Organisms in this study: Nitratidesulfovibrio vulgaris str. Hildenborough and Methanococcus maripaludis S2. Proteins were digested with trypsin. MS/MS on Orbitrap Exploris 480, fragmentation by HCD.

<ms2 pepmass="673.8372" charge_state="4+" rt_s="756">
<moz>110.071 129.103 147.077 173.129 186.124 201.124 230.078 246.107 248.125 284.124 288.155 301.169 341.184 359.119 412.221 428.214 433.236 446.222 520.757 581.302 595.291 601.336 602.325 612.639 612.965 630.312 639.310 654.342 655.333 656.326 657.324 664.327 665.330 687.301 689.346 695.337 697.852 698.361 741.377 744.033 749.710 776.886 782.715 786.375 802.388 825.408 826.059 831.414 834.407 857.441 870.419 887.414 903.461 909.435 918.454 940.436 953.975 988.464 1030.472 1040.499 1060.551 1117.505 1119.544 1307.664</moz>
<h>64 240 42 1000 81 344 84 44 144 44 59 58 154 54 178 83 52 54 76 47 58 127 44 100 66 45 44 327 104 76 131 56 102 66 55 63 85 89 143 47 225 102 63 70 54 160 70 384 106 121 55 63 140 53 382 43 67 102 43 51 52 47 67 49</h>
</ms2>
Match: SLSGTPDKAPADASSPGLHGGTSPAGKTQ
Confidence: near certain, 99%
Modified residues: none | Formula: C112H182N34O43 | Calculated mass: 2691.3100 Da | Mass error: +3.6 ppm | Protein match: Cytochrome c oxidase subunit 2 (DVU_1812, Q72B26) | Residues: 398-426 | Organism: Nitratidesulfovibrio vulgaris | Neutral mass: 2691.320 Da
Fragment ions: 110.071 [immonium H] | 147.077 [y1] | 173.129 [a2] | 186.124 [GK internal] | 201.124 [b2] | 246.107 [SGT internal] | 248.125 [y2] | 284.124 [PAD internal] | 288.155 [b3] | 301.169 [y6++] | 341.184 [PDK internal] | 412.221 [PDKA internal] | 428.214 [b5-H2O] | 433.236 [y4] | 446.222 [b5] | 520.757 [y11++] | 601.336 [y6] | 612.639 [y20+++] | 654.342 [y14++] | 689.346 [y15-NH3++] | 697.852 [y15++] | 741.377 [y16++] | 749.710 [y24+++] | 776.886 [y17++] | 802.388 [y26+++] | 825.408 [y18-H2O++] | 831.414 [y27+++] | 834.407 [y18++] | 857.441 [b9] | 903.461 [y10] | 909.435 [y20-H2O++] | 918.454 [y20++] | 953.975 [y21++] | 1040.499 [y11] | 1307.664 [y14]